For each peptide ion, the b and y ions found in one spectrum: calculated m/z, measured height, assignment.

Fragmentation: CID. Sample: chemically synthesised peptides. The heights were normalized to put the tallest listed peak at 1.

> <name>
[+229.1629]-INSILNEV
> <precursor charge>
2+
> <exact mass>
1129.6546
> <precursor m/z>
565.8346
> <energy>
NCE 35
m/z;intensità;assegnazione
247.1288;0.097;y2
343.2543;0.097;b1
361.1718;0.226;y3
457.2972;0.419;b2
474.2558;0.290;y4
544.3292;0.613;b3
587.3399;0.032;y5
657.4133;0.806;b4
674.3719;0.032;y6
770.4974;1.000;b5
884.5403;0.355;b6
1013.5829;0.065;b7

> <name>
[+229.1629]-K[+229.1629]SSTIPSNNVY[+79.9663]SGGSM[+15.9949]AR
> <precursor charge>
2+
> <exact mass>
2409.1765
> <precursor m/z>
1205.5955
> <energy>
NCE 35
m/z;intensità;assegnazione
587.4281;0.170;b1
594.2664;0.030;y6
674.4601;0.090;b2
681.2985;0.040;y7
743.9351;0.030;b10++
761.4922;0.050;b3
825.3531;0.010;y15++
862.5399;0.210;b4
865.4500;0.010;b11++
912.3851;0.030;y17++
924.3281;0.040;y8
975.6239;1.000;b5
1023.3965;0.030;y9
1072.6766;0.020;b6
1083.0211;0.010;b16++
1118.5397;0.070;b17++
1137.4395;0.050;y10
1159.7087;0.070;b7
1251.4824;0.030;y11
1273.7516;0.110;b8
1338.5144;0.120;y12
1387.7946;0.040;b9
1435.5671;0.520;y13
1486.8629;0.070;b10
1548.6512;0.030;y14
1649.6989;0.030;y15
1729.8926;0.020;b11
1736.7310;0.030;y16
1823.7629;0.040;y17
1930.9675;0.010;b14

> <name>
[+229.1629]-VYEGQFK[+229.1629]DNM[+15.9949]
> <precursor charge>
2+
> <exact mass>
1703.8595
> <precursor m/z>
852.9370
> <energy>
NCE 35
m/z;intensità;assegnazione
329.2386;0.080;b1
492.3019;0.040;b2
607.2897;0.010;y8++
621.3445;0.140;b3
655.8791;0.070;b7++
678.3660;0.030;b4
688.8214;0.050;y9++
713.3926;1.000;b8++
752.3810;0.030;y4
770.4140;0.300;b9++
806.4246;0.050;b5
899.4494;0.030;y5
953.4930;0.030;b6
1084.5294;0.080;y7
1213.5720;0.020;y8
1376.6354;0.060;y9

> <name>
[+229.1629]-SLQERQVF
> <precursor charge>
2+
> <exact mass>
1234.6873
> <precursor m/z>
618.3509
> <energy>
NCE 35
m/z;intensità;assegnazione
265.1547;0.040;y2
317.2022;0.150;b1
393.2133;0.020;y3
403.7114;0.010;y6++
422.2479;0.950;b5++
430.2863;0.290;b2
460.2534;0.010;y7++
486.2772;1.000;b6++
535.8114;0.790;b7++
549.3143;0.490;y4
558.3448;0.540;b3
678.3569;0.090;y5
687.3875;0.650;b4
806.4155;0.150;y6
843.4886;0.130;b5
919.4996;0.170;y7
971.5472;0.040;b6
1070.6156;0.020;b7

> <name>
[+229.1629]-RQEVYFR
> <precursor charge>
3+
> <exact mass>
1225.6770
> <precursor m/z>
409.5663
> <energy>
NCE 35
m/z;intensità;assegnazione
175.1190;0.250;y1
193.6393;0.150;b1++
257.6686;0.110;b2++
292.6632;0.130;y4++
322.1874;0.880;y2
357.1845;0.200;y5++
371.7241;0.490;b4++
386.2713;0.410;b1
421.2138;0.010;y6++
453.2558;0.850;b5++
485.2507;1.000;y3
514.3299;0.120;b2
526.7900;0.700;b6++
584.3191;0.510;y4
643.3725;0.030;b3
713.3617;0.100;y5
742.4409;0.040;b4
841.4203;0.050;y6
905.5042;0.060;b5

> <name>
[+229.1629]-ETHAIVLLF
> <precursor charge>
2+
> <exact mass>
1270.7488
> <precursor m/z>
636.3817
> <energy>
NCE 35
m/z;intensità;assegnazione
279.1703;0.020;y2
334.6819;0.030;b4++
391.2239;0.110;b5++
440.7581;0.590;b6++
491.3228;0.010;y4
497.3002;1.000;b7++
553.8422;0.440;b8++
597.3194;0.010;b3
668.3565;0.010;b4
781.4406;0.050;b5
880.5090;0.060;b6
993.5930;0.020;b7

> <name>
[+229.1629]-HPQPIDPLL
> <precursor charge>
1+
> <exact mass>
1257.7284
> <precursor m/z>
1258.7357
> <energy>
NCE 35
m/z;intensità;assegnazione
367.2291;0.040;b1
592.3405;0.080;b3
667.4025;0.070;y6
802.4773;0.040;b5
892.5139;0.200;y8
917.5042;1.000;b6
1127.6411;0.050;b8

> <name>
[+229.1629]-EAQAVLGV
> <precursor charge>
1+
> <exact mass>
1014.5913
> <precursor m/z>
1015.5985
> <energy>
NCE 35
m/z;intensità;assegnazione
359.2128;0.040;b1
430.2499;0.060;b2
558.3085;0.210;b3
629.3456;0.460;b4
728.4140;0.940;b5
841.4981;1.000;b6
898.5195;0.340;b7

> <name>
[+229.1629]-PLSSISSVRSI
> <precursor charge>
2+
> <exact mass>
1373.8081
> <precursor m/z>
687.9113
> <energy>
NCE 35
m/z;intensità;assegnazione
440.3070;0.211;b2
527.3391;0.263;b3
561.3355;0.105;y5
578.8480;0.737;b9++
614.3711;0.579;b4
622.3640;1.000;b10++
648.3675;0.263;y6
727.4551;0.158;b5
761.4516;0.158;y7
814.4872;0.158;b6
848.4836;0.211;y8
901.5192;0.158;b7
935.5156;0.263;y9
1000.5876;0.105;b8
1048.5997;0.105;y10

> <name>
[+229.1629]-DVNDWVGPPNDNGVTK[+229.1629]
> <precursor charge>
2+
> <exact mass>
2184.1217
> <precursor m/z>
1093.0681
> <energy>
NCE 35
m/z;intensità;assegnazione
376.2757;0.053;y1
477.3234;0.074;y2
558.3085;0.106;b3
576.3918;0.096;y3
633.4133;0.085;y4
663.8644;0.011;y11++
673.3354;0.755;b4
747.4562;0.383;y5
756.9041;0.064;y12++
814.4175;0.149;y13++
859.4147;0.627;b5
862.4832;0.074;y6
871.4390;0.053;y14++
920.9732;0.064;y15++
958.4832;0.681;b6
976.5261;0.106;y7
1015.5046;0.511;b7
1073.5789;0.106;y8
1112.5574;0.064;b8
1170.6316;0.575;y9
1209.6101;0.043;b9
1227.6531;1.000;y10
1323.6531;0.021;b10
1326.7214;0.202;y11
1438.6801;0.117;b11
1512.8008;0.447;y12
1552.7229;0.106;b12
1609.7444;0.074;b13
1627.8278;0.064;y13
1708.8129;0.053;b14
1809.8605;0.117;b15
1840.9391;0.032;y15

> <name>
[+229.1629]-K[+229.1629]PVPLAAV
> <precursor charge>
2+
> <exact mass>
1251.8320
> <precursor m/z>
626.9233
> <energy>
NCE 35
m/z;intensità;assegnazione
440.8047;0.030;b4++
470.2973;0.110;y5
497.3467;0.470;b5++
532.8652;1.000;b6++
568.3838;0.710;b7++
569.3657;0.330;y6
587.4281;0.190;b1
666.4185;0.050;y7
783.5493;0.200;b3
993.6861;0.030;b5
1064.7233;0.020;b6

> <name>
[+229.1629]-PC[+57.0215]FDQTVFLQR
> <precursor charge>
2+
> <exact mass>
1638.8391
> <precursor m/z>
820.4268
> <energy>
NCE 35
m/z;intensità;assegnazione
303.1775;0.010;y2
382.2267;0.020;y6++
416.2616;0.030;y3
446.2560;0.010;y7++
487.2536;0.080;b2
563.3300;0.090;y4
634.3220;0.080;b3
662.3984;0.070;y5
749.3490;1.000;b4
763.4461;0.090;y6
877.4075;0.110;b5
891.5047;0.830;y7
978.4553;0.170;b6
1006.5316;0.130;y8
1077.5237;0.270;b7
1153.6000;0.090;y9
1224.5920;0.190;b8
1313.6307;0.060;y10
1337.6761;0.120;b9
1465.7347;0.140;b10

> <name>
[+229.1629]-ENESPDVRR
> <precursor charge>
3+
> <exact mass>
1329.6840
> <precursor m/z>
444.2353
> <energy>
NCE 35
m/z;intensità;assegnazione
166.1137;0.010;y2++
175.1190;0.180;y1
215.6479;1.000;y3++
273.1613;0.060;y4++
321.6877;0.130;y5++
331.2201;0.030;y2
359.2128;0.050;b1
365.2037;0.670;y6++
429.7250;0.270;y7++
430.2885;0.220;y3
473.2557;0.090;b2
486.7465;0.040;y8++
545.3154;0.030;y4
578.7935;0.120;b8++
602.2983;0.500;b3
642.3682;0.050;y5
689.3303;0.100;b4
729.4002;0.020;y6
901.4100;0.380;b6

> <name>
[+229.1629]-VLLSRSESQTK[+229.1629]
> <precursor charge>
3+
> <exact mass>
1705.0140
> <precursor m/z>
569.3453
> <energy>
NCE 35
m/z;intensità;assegnazione
303.1946;0.016;y3++
329.2386;0.306;b1
346.7107;0.016;y4++
376.2757;0.677;y1
399.7736;0.242;b5++
411.2319;0.032;y5++
442.3227;0.242;b2
443.2896;0.145;b6++
454.7480;0.048;y6++
477.3234;0.500;y2
507.8109;0.564;b7++
532.7985;0.145;y7++
551.3269;0.677;b8++
555.4067;0.661;b3
576.3145;0.081;y8++
605.3820;0.145;y3
615.3562;0.145;b9++
632.8566;0.258;y9++
642.4388;0.161;b4
665.8801;0.194;b10++
689.3986;1.000;y10++
692.4140;0.500;y4
798.5399;0.016;b5
821.4566;0.081;y5
908.4886;0.161;y6
1014.6145;0.032;b7
1229.7051;0.016;b9